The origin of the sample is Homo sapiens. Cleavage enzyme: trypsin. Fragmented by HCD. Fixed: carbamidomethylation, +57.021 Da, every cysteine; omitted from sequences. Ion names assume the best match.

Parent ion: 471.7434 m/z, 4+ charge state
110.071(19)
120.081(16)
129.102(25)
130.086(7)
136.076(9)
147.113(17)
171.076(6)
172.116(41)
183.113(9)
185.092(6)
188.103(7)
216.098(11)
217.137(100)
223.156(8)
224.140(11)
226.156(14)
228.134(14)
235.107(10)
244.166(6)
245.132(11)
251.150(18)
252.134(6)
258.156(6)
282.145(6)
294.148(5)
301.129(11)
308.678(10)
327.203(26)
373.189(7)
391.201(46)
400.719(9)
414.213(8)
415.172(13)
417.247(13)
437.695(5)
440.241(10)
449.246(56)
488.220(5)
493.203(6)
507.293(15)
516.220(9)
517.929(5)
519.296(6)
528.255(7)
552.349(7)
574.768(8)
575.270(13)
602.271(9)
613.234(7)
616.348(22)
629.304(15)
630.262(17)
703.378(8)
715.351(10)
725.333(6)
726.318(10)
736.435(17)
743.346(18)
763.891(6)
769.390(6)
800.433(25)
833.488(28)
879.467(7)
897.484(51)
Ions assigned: [(147.11, "y1 +K"), (294.15, "y2 +M[Oxidation]"), (391.20, "y3 +P"), (519.30, "y4 +K"), (616.35, "y5 +P"), (308.68, "y5 2+"), (703.38, "y6 +S"), (800.43, "y7 +P"), (400.72, "y7 2+"), (897.48, "y8 +P"), (449.25, "y8 2+"), (245.13, "b2 +ML"), (437.70, "b7 2+"), (129.10, "y1-H2O"), (130.09, "y1-NH3"), (327.20, "y3-CH4SO"), (373.19, "y3-H2O"), (552.35, "y5-CH4SO"), (736.44, "y7-CH4SO"), (833.49, "y8-CH4SO"), (879.47, "y8-H2O"), (417.25, "y8-CH4SO 2+"), (440.24, "y8-H2O 2+"), (217.14, "a2"), (185.09, "internal PS"), (188.10, "internal NT-CO"), (216.10, "internal NT"), (223.16, "internal HL-CO"), (226.16, "internal PK"), (228.13, "internal LN"), (251.15, "internal HL"), (282.15, "internal PPS"), (301.13, "internal YH"), (414.21, "internal YHL"), (415.17, "internal NYH"), (493.20, "internal NTNY"), (507.29, "internal PPSPK"), (516.22, "internal TNYH"), (528.26, "internal NYHL"), (110.07, "immonium H"), (136.08, "immonium Y")]
Putative peptide: MLNTNYHLPPSPKPM[Oxidation]K, probability 99%
Chemical formula: C84H134N22O23S2 | Mass error: +0.6 ppm | Intensity explained: 74% | Backbone bonds with an ion: 10 of 15 | Source protein: ATP synthase F(0) complex subunit 8 (MT-ATP8, P03928) | Position in protein: 28-43 | Organism: Homo sapiens | Order not fixed by the main ion series: M1-L2, N3-H7